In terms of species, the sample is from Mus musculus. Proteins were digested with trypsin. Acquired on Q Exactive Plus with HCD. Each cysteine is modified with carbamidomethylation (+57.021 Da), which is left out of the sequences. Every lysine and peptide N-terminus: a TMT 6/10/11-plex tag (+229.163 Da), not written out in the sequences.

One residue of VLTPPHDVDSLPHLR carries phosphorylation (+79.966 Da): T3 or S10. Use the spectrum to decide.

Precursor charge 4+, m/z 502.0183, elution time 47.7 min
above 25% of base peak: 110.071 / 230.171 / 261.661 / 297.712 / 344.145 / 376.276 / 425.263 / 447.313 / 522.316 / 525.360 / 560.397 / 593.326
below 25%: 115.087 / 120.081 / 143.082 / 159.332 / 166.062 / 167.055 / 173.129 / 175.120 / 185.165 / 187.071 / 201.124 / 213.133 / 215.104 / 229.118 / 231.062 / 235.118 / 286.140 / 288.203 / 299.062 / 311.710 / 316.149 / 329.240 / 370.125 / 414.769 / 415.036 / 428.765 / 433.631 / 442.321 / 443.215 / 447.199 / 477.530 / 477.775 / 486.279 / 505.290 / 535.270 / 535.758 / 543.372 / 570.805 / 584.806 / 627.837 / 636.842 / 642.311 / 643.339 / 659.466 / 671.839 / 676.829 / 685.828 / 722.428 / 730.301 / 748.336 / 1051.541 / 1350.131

T3 bears the modification, and the peptide is VLT[Phospho]PPHDVDSLPHLR. Placement on T3 fits b(7) 2+ at 535.270, b(8) 2+ at 584.806 and b(9) 2+ at 642.311; placement on S10 does not.

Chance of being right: 99%
What each peak is:
110.071: imm(H)
173.129: int(SL-CO)
175.120: y(1)
201.124: int(SL)
213.133: y(3) 2+
215.104: int(DV)
230.171: cleaved tag
235.118: int(PH)
261.661: y(4) 2+
288.203: y(2)
316.149: int(DSL)
329.240: b(1)
425.263: y(3)
428.765: b(6)-H3PO4 2+
442.321: b(2)
447.199: int(PPHD)
477.530: p-H3PO4 4+
486.279: b(7)-H3PO4 2+
505.290: y(4)-NH3
522.316: y(4)
525.360: b(3)-H3PO4
535.270: b(7) 2+
584.806: b(8) 2+
593.326: b(9)-H3PO4 2+
636.842: b(10)-H3PO4 2+
642.311: b(9) 2+
643.339: y(11) 2+
676.829: b(10)-H2O 2+
685.828: b(10) 2+
722.428: y(6)
1051.541: y(9)